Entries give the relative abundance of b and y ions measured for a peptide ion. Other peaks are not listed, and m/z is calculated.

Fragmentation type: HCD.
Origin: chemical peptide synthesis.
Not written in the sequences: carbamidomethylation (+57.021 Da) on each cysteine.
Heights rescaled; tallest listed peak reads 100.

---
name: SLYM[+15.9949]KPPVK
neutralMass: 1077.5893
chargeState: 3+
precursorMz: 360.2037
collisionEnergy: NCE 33
peak_mz: [147.113, 201.123, 220.647, 246.181, 284.694, 343.234, 358.212, 364.187, 439.744, 440.287, 568.382, 715.417, 878.480]
abundance: [35, 11, 3, 7, 1, 23, 4, 2, 7, 100, 27, 10, 1]
ann: ["y1", "b2", "y4²⁺", "y2", "y5²⁺", "y3", "y6²⁺", "b3", "y7²⁺", "y4", "y5", "y6", "y7"]

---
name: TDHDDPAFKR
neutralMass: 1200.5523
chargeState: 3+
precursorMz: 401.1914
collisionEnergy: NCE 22
peak_mz: [175.119, 225.645, 309.690, 341.127, 424.717, 450.282, 493.246, 521.319, 584.195, 618.372]
abundance: [4, 2, 100, 3, 2, 10, 8, 6, 36, 2]
ann: ["y1", "y3²⁺", "y5²⁺", "b6²⁺", "y7²⁺", "y3", "y8²⁺", "y4", "b5", "y5"]

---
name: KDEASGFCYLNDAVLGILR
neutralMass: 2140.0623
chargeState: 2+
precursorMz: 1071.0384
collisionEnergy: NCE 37
peak_mz: [175.119, 244.129, 288.203, 373.172, 401.287, 444.209, 458.309, 531.241, 571.393, 588.262, 670.461, 735.331, 741.498, 856.525, 895.361, 970.568, 1058.425, 1083.652, 1246.715, 1406.746, 1553.814, 1610.836, 1697.868]
abundance: [53, 39, 23, 17, 6, 13, 40, 11, 36, 6, 15, 11, 100, 22, 3, 43, 3, 35, 27, 25, 5, 12, 11]
ann: ["y1", "b2", "y2", "b3", "y3", "b4", "y4", "b5", "y5", "b6", "y6", "b7", "y7", "y8", "b8", "y9", "b9", "y10", "y11", "y12", "y13", "y14", "y15"]

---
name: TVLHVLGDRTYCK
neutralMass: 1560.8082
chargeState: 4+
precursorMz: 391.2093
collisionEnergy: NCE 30
peak_mz: [147.113, 201.123, 226.137, 307.143, 331.194, 332.213, 364.181, 416.877, 421.695, 450.206, 451.266, 454.571, 470.207, 487.594, 506.748, 550.335, 556.282, 571.254, 624.811, 681.353, 727.356, 842.383, 899.404, 1012.488, 1111.556]
abundance: [12, 8, 1, 9, 5, 7, 8, 100, 1, 22, 4, 23, 2, 7, 60, 1, 67, 2, 28, 3, 3, 1, 23, 23, 4]
ann: ["y1", "b2", "b4²⁺", "y2", "b9³⁺", "b6²⁺", "y5²⁺", "y10³⁺", "y6²⁺", "y7²⁺", "b4", "y11³⁺", "y3", "y12³⁺", "y8²⁺", "b5", "y9²⁺", "y4", "y10²⁺", "y11²⁺", "y5", "y6", "y7", "y8", "y9"]

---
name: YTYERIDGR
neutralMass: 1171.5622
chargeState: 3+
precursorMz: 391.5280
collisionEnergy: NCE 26
peak_mz: [175.119, 232.140, 265.118, 308.680, 347.167, 357.166, 373.201, 454.733, 460.251, 505.257]
abundance: [2, 30, 6, 6, 2, 1, 10, 82, 2, 100]
ann: ["y1", "y2", "b2", "y5²⁺", "y3", "b5²⁺", "y6²⁺", "y7²⁺", "y4", "y8²⁺"]

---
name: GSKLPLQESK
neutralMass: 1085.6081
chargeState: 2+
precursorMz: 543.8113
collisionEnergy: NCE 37
peak_mz: [145.061, 147.113, 234.145, 242.150, 273.156, 298.692, 351.195, 362.721, 363.187, 386.240, 407.737, 471.785, 483.293, 491.246, 596.377, 604.330, 701.383, 724.435, 814.467, 853.478, 942.562]
abundance: [4, 6, 17, 4, 14, 1, 4, 1, 10, 41, 1, 2, 1, 16, 1, 10, 100, 1, 18, 1, 2]
ann: ["b2", "y1", "y2", "b5²⁺", "b3", "b6²⁺", "y6²⁺", "b7²⁺", "y3", "b4", "y7²⁺", "y8²⁺", "b5", "y4", "b6", "y5", "y6", "b7", "y7", "b8", "y8"]

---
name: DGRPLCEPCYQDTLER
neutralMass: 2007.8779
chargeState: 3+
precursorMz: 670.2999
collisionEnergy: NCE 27
peak_mz: [175.119, 304.162, 329.157, 350.166, 381.193, 414.687, 417.246, 426.210, 462.725, 463.213, 518.293, 539.294, 542.740, 543.229, 591.266, 624.760, 633.320, 655.788, 688.790, 699.324, 761.379, 828.367, 840.871, 924.442, 947.433, 1084.473, 1085.450, 1181.526, 1248.514, 1310.568]
abundance: [9, 7, 18, 7, 3, 11, 7, 4, 10, 10, 19, 27, 3, 14, 95, 8, 47, 1, 4, 24, 60, 100, 4, 49, 2, 17, 27, 36, 7, 2]
ann: ["y1", "y2", "b3", "b6²⁺", "y6²⁺", "b7²⁺", "y3", "b4", "y7²⁺", "b8²⁺", "y4", "b5", "y8²⁺", "b9²⁺", "y9²⁺", "b10²⁺", "y5", "y10²⁺", "b11²⁺", "b6", "y6", "b7", "y13²⁺", "y7", "y15²⁺", "y8", "b9", "y9", "b10", "y10"]

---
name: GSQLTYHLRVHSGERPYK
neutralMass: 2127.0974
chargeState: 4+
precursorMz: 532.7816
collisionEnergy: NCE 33
peak_mz: [145.061, 147.113, 273.119, 386.203, 407.229, 418.717, 447.918, 487.246, 487.251, 493.604, 528.783, 536.780, 547.958, 581.641, 614.831, 619.336, 661.338, 662.022, 671.373, 692.373, 739.902, 749.394, 821.434, 836.426, 871.958, 928.500, 973.485]
abundance: [20, 15, 7, 3, 5, 6, 5, 6, 6, 58, 3, 4, 39, 87, 14, 100, 6, 10, 47, 3, 52, 11, 38, 20, 27, 5, 4]
ann: ["b2", "y1", "b3", "b4", "y3", "y7²⁺", "y11³⁺", "y8²⁺", "b5", "y12³⁺", "b9²⁺", "y9²⁺", "y13³⁺", "y14³⁺", "y10²⁺", "y15³⁺", "b17³⁺", "y16³⁺", "y11²⁺", "y5", "y12²⁺", "y6", "y13²⁺", "y7", "y14²⁺", "y15²⁺", "y8"]